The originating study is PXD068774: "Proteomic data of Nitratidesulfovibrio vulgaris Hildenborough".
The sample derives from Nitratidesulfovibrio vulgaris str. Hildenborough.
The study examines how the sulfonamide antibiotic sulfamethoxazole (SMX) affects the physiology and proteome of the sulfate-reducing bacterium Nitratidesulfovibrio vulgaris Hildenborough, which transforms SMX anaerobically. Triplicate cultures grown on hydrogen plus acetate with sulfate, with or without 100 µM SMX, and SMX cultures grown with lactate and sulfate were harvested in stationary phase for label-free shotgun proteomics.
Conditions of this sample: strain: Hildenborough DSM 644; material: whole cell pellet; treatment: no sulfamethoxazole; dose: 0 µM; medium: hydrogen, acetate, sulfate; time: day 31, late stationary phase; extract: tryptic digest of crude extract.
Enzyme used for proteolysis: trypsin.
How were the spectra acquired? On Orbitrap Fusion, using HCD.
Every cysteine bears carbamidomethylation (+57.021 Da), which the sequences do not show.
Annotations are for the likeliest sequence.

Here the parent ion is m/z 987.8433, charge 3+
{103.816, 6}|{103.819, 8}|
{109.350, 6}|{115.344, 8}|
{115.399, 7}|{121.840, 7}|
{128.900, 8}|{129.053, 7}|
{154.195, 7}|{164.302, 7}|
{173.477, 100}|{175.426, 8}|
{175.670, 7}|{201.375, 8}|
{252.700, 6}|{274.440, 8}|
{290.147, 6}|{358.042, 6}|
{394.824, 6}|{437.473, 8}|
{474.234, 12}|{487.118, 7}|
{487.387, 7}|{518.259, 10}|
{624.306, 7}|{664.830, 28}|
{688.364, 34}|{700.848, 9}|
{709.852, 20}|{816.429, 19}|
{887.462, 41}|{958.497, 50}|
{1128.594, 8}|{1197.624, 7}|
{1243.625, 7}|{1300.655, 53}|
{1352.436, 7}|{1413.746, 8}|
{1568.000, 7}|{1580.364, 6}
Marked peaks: y2 290.147 | y4 518.259 | y6 688.364 | y7 816.429 | y8 887.462 | y9 958.497 | y11 1128.594 | y12 1243.625 | y13 1300.655 | y14 1413.746 | b14-NH3++ 709.852
Rank 1: VGENDKLYGSVTTAIIGDGLAAQGIEVDR, probability 0.90
Molecular formula: C127H209N35O46 | Error: -0.3 ppm | Share of listed intensity explained: 44% | Backbone bonds with an ion: 10 of 28 | Source protein: Large ribosomal subunit protein bL9 (rplI, Q72DH1) | Location: 83-111 | Neutral mass: 2960.508 Da